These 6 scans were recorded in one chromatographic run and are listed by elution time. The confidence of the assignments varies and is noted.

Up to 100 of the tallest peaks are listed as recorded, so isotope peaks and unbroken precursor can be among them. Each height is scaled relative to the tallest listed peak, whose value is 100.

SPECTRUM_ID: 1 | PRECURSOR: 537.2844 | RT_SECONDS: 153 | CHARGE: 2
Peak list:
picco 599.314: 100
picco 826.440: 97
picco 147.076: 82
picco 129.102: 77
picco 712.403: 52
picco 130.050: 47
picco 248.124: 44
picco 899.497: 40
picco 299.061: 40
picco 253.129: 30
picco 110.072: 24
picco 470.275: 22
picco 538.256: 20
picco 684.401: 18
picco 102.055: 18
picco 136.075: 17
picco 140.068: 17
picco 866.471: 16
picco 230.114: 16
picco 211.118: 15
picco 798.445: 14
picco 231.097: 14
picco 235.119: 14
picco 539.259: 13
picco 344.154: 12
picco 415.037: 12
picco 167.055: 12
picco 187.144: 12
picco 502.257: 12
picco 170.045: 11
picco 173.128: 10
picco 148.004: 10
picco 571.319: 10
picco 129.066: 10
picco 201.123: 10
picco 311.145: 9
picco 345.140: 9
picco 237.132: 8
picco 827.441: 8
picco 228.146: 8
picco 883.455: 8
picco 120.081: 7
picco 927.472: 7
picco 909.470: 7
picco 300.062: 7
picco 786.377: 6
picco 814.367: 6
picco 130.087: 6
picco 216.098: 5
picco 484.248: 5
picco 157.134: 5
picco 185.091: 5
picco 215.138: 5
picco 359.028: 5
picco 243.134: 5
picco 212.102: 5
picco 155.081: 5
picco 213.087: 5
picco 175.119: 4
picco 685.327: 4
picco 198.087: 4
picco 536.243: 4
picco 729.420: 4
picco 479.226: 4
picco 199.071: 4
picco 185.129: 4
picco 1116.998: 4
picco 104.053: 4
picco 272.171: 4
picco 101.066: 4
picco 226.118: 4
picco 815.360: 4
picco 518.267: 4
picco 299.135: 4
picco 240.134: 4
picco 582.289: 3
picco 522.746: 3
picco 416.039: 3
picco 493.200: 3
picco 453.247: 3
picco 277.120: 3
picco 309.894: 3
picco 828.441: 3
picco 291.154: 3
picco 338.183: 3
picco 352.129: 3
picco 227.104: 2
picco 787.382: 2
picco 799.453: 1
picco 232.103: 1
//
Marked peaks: y1 (147.076), y2 (248.124), b2 (228.146), b4 (470.275), b5 (599.314), b6 (712.403), b7 (826.440), b8 (927.472), y1-H2O (129.066), y1-NH3 (130.050), y2-H2O (230.114), y2-NH3 (231.097), y3-H2O (344.154), y3-NH3 (345.140), b2-NH3 (211.118), b4-NH3 (453.247), b5-NH3 (582.289), b5-H2O++ (291.154), b8-H2O (909.470), a5 (571.319), a6 (684.401), a7 (798.445), a8 (899.497), NT-H2O internal (198.087), IE-CO internal (215.138), NT internal (216.098), IE internal (243.134), E immonium (102.055), y2-NH3 13C (232.103), a7 13C (799.453), b7 13C (827.441), b7 13C2 (828.441)
Suggested sequence: ARIEELNTQ
Estimated probability: 95%
Formula: C44H76N14O17 | Precursor mass error: +2.8 ppm | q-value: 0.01 | Measured neutral mass: 1072.554 Da | Order not fixed by the main ion series: A1-R2, I3-E4

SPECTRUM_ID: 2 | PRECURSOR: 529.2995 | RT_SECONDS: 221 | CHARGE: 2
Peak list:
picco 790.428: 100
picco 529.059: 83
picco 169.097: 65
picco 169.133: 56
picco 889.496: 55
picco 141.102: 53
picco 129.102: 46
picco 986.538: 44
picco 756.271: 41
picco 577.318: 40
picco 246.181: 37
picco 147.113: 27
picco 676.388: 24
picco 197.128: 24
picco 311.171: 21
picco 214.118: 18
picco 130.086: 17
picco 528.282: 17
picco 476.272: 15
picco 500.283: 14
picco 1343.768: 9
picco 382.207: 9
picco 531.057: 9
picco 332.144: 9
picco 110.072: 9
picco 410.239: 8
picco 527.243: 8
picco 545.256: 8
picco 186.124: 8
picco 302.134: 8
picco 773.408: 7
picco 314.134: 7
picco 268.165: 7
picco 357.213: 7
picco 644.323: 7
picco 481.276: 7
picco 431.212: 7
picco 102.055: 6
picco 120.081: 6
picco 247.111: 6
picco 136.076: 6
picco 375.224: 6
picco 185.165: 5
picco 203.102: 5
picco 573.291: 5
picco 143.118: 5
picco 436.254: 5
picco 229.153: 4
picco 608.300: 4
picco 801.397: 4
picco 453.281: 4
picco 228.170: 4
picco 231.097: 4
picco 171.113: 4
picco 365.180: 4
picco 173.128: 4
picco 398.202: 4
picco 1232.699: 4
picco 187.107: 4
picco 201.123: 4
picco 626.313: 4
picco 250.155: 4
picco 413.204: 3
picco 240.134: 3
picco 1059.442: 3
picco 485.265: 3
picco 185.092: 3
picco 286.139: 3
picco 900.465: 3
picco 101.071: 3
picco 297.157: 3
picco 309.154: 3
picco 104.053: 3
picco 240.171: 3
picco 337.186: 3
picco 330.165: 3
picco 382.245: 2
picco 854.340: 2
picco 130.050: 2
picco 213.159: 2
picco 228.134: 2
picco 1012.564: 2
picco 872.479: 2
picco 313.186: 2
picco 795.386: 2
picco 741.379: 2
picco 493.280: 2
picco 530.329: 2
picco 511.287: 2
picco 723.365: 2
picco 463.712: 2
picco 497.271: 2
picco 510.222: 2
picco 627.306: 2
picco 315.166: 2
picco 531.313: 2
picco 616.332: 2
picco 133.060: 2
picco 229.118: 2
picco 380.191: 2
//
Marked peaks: y1 (147.113), y2 (246.181), y3 (375.224), y4 (476.272), y5 (577.318), y6 (676.388), y7 (790.428), y8 (889.496), b2 (169.097), b3 (268.165), b4 (382.207), b5 (481.276), y1-H2O (129.102), y1-NH3 (130.086), y2-H2O (228.170), y2-NH3 (229.153), y3-H2O (357.213), y7-NH3 (773.408), y8-NH3 (872.479), y9-NH3++ (485.265), b3-H2O (250.155), b4-NH3 (365.180), b8-NH3 (795.386), a2 (141.102), a3 (240.171), a5 (453.281), PV-CO internal (169.133), VT-CO internal (173.128), TT-H2O internal (185.092), VN-CO internal (186.124), PV internal (197.128), VT internal (201.123), TT internal (203.102), VN internal (214.118), EV internal (229.118), TE internal (231.097), NVT-H2O internal (297.157), PVN internal (311.171), VNV internal (313.186), TTE-H2O internal (314.134), NVT internal (315.166), TEV internal (330.165), TTE internal (332.144), PVNV internal (410.239), VTTE internal (431.212), PVNVT internal (511.287), E immonium (102.055)
Suggested sequence: APVNVTTEVK
Estimated probability: 99%
Formula: C46H80N12O16 | Precursor mass error: +2.8 ppm | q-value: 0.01 | Measured neutral mass: 1056.584 Da | Order not fixed by the main ion series: A1-P2

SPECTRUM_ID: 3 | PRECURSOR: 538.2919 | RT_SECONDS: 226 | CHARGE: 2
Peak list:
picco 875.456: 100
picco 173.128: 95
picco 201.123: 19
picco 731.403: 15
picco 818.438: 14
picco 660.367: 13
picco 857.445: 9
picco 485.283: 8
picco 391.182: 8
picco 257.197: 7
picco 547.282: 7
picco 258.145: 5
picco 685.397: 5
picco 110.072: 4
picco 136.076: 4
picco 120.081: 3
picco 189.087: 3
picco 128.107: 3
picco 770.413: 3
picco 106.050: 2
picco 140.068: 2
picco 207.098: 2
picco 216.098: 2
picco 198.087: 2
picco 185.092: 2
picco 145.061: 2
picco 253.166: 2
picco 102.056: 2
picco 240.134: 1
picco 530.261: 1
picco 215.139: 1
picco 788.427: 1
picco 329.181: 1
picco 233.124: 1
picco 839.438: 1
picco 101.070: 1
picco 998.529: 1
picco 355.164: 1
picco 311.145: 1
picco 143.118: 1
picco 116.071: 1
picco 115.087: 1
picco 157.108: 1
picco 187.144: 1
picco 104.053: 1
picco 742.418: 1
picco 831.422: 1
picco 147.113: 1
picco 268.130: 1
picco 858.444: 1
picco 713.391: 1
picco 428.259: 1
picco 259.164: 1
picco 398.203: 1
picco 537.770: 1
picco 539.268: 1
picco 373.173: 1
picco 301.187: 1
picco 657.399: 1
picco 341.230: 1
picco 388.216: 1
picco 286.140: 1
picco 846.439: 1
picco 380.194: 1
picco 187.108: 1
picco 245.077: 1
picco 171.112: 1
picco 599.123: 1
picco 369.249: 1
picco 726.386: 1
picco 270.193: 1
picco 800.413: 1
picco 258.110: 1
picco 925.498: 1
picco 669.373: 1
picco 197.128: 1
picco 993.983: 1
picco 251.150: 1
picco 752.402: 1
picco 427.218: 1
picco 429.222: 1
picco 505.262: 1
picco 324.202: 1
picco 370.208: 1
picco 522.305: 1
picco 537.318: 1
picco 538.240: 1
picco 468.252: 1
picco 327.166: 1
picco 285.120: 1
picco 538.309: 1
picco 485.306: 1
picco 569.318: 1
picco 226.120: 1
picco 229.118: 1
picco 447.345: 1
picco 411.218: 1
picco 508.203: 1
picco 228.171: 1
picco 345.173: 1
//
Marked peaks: y1 (106.050), y2 (207.098), y4 (391.182), y5 (547.282), y6 (660.367), y7 (731.403), y8 (818.438), y9 (875.456), b2 (201.123), b3 (258.145), b4 (345.173), b7 (685.397), y2-H2O (189.087), y4-H2O (373.173), y5-NH3 (530.261), y7-H2O (713.391), y9-H2O (857.445), y9-H2O++ (429.222), b3-H2O (240.134), b4-H2O (327.166), b5-H2O (398.203), a2 (173.128), a7 (657.399), LG-CO internal (143.118), GS internal (145.061), LG internal (171.112), PS internal (185.092), GSA-H2O internal (198.087), GSA internal (216.098), PST-H2O internal (268.130), LR internal (270.193), PST internal (286.140), LGSA internal (329.181), ALR internal (341.230), SALR internal (428.259), y9-H2O 13C (858.444)
Suggested sequence: SLGSALRPSTS
Estimated probability: 99%
Formula: C44H78N14O17 | Precursor mass error: +2.1 ppm | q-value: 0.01 | Measured neutral mass: 1074.569 Da | Order not fixed by the main ion series: S1-L2, P8-S9

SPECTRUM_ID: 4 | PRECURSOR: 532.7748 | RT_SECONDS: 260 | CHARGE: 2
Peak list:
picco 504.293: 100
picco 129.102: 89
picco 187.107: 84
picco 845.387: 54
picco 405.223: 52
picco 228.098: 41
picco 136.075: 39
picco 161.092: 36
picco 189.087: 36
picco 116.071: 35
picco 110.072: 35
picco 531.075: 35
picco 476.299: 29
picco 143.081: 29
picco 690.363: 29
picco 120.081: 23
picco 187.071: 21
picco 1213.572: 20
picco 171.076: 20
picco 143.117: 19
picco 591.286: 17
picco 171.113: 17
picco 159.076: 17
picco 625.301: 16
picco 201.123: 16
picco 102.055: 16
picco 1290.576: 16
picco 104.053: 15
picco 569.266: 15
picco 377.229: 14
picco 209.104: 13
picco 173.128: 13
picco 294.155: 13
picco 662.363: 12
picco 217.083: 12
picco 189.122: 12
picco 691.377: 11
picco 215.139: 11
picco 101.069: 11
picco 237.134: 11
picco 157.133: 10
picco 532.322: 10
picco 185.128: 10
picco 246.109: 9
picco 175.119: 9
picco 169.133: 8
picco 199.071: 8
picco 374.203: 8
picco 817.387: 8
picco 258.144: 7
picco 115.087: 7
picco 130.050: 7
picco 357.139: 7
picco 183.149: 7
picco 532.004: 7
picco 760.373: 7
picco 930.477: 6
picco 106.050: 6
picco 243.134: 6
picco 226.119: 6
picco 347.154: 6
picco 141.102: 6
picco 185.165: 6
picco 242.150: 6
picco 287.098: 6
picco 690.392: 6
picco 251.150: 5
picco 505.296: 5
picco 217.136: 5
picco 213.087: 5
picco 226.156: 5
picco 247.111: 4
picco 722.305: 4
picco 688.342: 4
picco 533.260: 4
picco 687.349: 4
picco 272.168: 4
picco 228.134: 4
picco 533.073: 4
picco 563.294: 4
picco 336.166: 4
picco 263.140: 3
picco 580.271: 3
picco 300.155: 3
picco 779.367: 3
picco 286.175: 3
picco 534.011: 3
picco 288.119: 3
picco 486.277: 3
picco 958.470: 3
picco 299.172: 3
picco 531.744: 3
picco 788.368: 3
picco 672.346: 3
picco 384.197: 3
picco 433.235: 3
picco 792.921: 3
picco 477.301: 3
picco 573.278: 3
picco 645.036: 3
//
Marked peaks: y2 (187.107), y3 (286.175), y7 (690.392), b2 (189.087), b3 (246.109), b8 (779.367), y4-H2O (405.223), b2-H2O (171.076), b3-H2O (228.098), b4-H2O (357.139), a2 (161.092), TGE internal (288.119), GHV internal (294.155), PLGHV internal (504.293), E immonium (102.055), H immonium (110.072), PLGHV internal 13C (505.296)
Suggested sequence: STGEPLGHVPA
Estimated probability: 70%
Measured neutral mass: 1063.535 Da

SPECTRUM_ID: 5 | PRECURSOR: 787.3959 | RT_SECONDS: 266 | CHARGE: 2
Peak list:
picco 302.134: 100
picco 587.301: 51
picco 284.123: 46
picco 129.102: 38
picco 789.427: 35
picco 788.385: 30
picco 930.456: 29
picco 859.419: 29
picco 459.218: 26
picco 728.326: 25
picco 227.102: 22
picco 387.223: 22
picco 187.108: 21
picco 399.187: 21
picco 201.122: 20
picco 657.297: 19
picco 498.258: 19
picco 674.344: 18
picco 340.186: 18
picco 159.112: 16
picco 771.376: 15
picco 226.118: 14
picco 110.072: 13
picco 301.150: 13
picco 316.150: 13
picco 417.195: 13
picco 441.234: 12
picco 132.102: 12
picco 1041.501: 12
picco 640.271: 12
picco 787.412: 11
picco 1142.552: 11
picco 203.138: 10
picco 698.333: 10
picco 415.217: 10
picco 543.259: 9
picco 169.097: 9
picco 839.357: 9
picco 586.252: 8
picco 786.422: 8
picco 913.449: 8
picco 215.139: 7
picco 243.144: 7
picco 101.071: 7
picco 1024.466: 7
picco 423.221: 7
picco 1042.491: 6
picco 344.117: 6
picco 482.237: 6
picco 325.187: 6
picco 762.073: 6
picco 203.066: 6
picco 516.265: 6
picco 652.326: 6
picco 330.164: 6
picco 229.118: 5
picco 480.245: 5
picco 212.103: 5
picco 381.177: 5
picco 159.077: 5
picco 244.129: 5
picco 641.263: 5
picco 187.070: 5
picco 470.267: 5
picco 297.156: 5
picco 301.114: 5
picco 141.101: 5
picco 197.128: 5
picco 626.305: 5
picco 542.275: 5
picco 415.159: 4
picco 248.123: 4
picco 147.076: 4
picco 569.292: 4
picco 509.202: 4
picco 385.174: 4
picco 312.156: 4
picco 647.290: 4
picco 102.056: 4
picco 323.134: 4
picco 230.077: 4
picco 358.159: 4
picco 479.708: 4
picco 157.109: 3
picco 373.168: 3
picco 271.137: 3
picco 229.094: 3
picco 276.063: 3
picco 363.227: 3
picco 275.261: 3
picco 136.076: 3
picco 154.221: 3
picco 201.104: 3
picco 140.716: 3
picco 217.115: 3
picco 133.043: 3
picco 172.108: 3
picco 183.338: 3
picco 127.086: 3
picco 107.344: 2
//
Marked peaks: y1 (132.102), y2 (203.138), y6 (674.344), y8 (859.419), y9 (930.456), b2 (187.108), b3 (302.134), b4 (415.217), b5 (516.265), y10-NH3 (1041.501), y11-NH3 (1142.552), b2-H2O (169.097), b3-H2O (284.123), b5-H2O (498.258), b6-H2O (626.305), b7-NH3 (698.333), a2 (159.112), a4 (387.223), NDA internal (301.114), TQA internal (301.150), DLT-H2O internal (312.156), SDL internal (316.150), DLT internal (330.164), NND internal (344.117), NNDA internal (415.159), SDLT internal (417.195), Q immonium (101.071)
Suggested sequence: VSDLTQAANKNNDAL
Estimated probability: 99%
Formula: C64H108N20O26 | Precursor mass error: +1.8 ppm | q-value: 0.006 | Measured neutral mass: 1572.777 Da | Order not fixed by the main ion series: V1-S2, A8-N9, K10-D13

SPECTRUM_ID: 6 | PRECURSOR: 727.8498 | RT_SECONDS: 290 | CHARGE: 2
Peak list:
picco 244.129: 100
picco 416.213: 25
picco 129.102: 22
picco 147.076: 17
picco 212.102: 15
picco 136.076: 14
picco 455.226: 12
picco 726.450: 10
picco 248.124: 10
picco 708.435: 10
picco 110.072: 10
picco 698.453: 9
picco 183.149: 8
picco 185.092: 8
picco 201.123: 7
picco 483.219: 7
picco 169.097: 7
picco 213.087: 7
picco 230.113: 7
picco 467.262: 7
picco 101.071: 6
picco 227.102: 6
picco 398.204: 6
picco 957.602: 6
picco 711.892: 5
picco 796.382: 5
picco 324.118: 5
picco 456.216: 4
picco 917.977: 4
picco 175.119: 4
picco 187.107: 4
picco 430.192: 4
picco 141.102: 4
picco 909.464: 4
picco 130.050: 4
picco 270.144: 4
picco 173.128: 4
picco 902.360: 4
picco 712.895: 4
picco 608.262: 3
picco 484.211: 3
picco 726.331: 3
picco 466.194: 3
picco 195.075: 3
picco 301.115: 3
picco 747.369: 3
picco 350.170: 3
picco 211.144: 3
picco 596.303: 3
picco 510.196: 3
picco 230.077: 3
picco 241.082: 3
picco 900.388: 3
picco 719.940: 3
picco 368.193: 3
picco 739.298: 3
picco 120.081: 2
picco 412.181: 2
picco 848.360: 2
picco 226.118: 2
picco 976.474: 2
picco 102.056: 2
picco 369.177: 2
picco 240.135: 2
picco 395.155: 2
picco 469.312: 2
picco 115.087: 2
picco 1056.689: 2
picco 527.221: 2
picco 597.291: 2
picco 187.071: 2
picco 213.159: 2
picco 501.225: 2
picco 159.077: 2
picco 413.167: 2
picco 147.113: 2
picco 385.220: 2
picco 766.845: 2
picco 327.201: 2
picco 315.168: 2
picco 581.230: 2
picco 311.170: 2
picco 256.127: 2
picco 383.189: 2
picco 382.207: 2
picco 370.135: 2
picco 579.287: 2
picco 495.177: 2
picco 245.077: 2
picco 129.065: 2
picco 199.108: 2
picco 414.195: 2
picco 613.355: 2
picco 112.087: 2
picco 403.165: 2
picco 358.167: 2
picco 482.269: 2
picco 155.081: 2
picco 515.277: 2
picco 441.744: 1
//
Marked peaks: y1 (147.076), y2 (244.129), y3 (358.167), y4 (455.226), b2 (201.123), b3 (315.168), b4 (430.192), b5 (501.225), y1-H2O (129.065), y1-NH3 (130.050), y2-H2O (226.118), y2-NH3 (227.102), b4-H2O (412.181), b4-NH3 (413.167), b5-H2O (483.219), b5-NH3 (484.211), b6-H2O (596.303), b6-NH3 (597.291), a2 (173.128), NDA internal (301.115), LNDA internal (414.195), Q immonium (101.071)
Suggested sequence: SLNDALAGSGNPNPQ
Estimated probability: 99%
Formula: C59H95N19O24 | Precursor mass error: +3.6 ppm | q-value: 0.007 | Measured neutral mass: 1453.685 Da | Order not fixed by the main ion series: S1-L2, L6-N11

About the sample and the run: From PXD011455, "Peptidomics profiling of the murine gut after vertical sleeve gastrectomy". Biological source: Mus musculus. The sample: extract: 80% acetonitrile supernatant, HLB solid phase extraction, reduced and alkylated peptides. These peptides were analyzed without prior protease digestion. Acquisition instrument: Q Exactive.